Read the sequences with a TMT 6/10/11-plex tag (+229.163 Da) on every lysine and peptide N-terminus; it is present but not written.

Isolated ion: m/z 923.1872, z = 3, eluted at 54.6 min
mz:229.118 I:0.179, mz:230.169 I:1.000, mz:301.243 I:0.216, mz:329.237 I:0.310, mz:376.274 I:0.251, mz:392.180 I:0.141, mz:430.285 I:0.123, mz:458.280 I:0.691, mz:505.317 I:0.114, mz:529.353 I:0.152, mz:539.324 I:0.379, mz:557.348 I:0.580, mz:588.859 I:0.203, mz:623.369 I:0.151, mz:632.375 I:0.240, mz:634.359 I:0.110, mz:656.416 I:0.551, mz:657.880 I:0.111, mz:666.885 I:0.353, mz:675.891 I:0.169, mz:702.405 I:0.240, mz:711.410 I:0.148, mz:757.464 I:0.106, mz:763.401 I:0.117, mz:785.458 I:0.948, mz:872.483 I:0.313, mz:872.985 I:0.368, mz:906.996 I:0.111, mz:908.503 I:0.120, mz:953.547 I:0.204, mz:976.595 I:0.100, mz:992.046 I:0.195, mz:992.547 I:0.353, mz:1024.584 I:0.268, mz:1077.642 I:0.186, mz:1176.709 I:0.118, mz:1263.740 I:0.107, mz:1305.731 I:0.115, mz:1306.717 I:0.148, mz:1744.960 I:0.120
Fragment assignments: 230.17 (intact tag), 785.46 (b5+), 458.28 (b2+), 557.35 (b3+), 656.42 (b4+), 872.99 (y11++ M+1), 992.55 (y14++ M+1), 872.48 (y11++), 329.24 (b1+), 1024.58 (b8+), 376.27 (y1+), 301.24 (a1+), 953.55 (b7+), 992.05 (y14++), 229.12 (int EV), 529.35 (a3+), 430.29 (a2+), 763.40 (y4+), 1305.73 (y7+), 505.32 (y2+), 634.36 (y3+), 757.46 (a5+)
Candidates: {"VEVVEPAAPVQNGQKEEEK": "confident, 99%"}
Mods: only the fixed ones; Elemental formula: C113[13C]12H206N27[15N]3O39; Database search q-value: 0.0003; Source protein: GH10642p (hebe, Q7K568); Protein positions: 319-337; Organism: Drosophila melanogaster

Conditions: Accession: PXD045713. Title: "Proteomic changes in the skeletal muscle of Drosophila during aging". Species of origin: Drosophila melanogaster. Experimental condition: run type: fraction series; strain: w1118; material: thorax (skeletal muscle), male; mixed conditions: age 1 week and 8 weeks; fraction: 4. Proteins were digested with trypsin. Precursors were fragmented using HCD; instrument: Orbitrap Fusion.